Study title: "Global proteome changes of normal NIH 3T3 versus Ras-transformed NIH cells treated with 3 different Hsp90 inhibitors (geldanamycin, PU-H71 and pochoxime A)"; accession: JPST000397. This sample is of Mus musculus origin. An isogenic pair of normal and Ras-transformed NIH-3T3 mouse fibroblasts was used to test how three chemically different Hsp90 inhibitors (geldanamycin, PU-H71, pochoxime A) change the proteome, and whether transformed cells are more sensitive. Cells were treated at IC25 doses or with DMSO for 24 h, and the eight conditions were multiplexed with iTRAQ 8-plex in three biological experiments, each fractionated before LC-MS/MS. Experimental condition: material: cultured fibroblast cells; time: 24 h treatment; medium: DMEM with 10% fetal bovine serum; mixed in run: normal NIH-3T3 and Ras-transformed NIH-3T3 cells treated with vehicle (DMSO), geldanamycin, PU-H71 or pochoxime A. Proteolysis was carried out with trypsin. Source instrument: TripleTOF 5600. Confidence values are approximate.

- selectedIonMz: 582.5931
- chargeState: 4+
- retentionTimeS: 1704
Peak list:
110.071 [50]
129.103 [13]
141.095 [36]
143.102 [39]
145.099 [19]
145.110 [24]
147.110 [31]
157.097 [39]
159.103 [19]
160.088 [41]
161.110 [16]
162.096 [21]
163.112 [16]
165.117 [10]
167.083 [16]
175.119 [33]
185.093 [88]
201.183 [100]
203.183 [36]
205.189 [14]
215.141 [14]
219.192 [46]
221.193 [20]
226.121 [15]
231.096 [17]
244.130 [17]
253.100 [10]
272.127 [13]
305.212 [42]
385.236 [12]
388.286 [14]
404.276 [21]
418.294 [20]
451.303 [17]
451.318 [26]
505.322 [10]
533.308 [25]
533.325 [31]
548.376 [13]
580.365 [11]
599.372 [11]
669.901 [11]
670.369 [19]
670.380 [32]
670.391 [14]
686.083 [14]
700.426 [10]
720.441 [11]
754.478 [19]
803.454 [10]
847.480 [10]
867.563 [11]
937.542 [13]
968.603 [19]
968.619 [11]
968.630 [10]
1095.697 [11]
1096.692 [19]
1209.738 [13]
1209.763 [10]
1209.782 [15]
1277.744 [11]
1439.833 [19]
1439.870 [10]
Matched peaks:
175.12 y1
754.48 y3
867.56 y4
968.62 y5
1096.69 y6
1209.76 y7
669.90 y8^2
1439.87 y9
720.44 y9^2
686.08 y12^3
185.09 b2
272.13 b3
167.08 b2-H2O
157.10 a2
244.13 a3
847.48 internal-PSK(itraq8)TE
305.21 intact tag
Assignment: (ac)-AASPSK(itraq8)TEIQTIFK(itraq8)R (confidence 0.99)
Modified residues: acetylation on the N-terminus, an iTRAQ 8-plex tag on K6 and an iTRAQ 8-plex tag on K14
Chemical formula: C90[13C]14H175N27[15N]2O30
Calculated mass: 2326.3470 Da
Error: -1.6 ppm
Share of listed intensity explained: 27%
Observed mass: 2326.343 Da